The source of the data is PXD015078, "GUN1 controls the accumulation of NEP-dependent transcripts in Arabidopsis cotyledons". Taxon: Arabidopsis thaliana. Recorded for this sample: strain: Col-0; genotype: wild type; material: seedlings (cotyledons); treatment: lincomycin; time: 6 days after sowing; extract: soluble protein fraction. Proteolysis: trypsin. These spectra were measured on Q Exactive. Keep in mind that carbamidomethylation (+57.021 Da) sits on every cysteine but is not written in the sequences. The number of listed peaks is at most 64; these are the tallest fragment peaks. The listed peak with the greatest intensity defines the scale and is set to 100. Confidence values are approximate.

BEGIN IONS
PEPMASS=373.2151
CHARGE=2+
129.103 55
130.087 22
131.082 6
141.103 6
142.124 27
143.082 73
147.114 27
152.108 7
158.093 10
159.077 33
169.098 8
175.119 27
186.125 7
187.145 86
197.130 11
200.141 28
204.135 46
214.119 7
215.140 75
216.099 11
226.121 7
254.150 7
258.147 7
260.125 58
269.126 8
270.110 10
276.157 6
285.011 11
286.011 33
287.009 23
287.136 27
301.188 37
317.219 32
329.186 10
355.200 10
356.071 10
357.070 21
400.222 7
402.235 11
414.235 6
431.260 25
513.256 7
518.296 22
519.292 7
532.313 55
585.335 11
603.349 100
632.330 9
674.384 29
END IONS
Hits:
1. AAATNLGK [99%]
PTMs: none | Share of listed intensity explained: 47% | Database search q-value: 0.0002 | Neutral mass: 744.416 Da | Residues whose order the peaks leave open: none
Fragment ions: {"603.349": "y6", "143.082": "b2", "129.103": "y1-H2O", "532.313": "y5", "204.135": "y2", "317.219": "y3", "674.384": "y7", "147.114": "y1", "287.136": "ATN internal", "431.260": "y4", "130.087": "y1-NH3", "585.335": "y6-H2O", "329.186": "y7-NH3++", "269.126": "ATN-H2O internal", "186.125": "a3", "258.147": "y5-NH3++", "400.222": "ATNL internal", "214.119": "b3", "414.235": "y4-NH3"}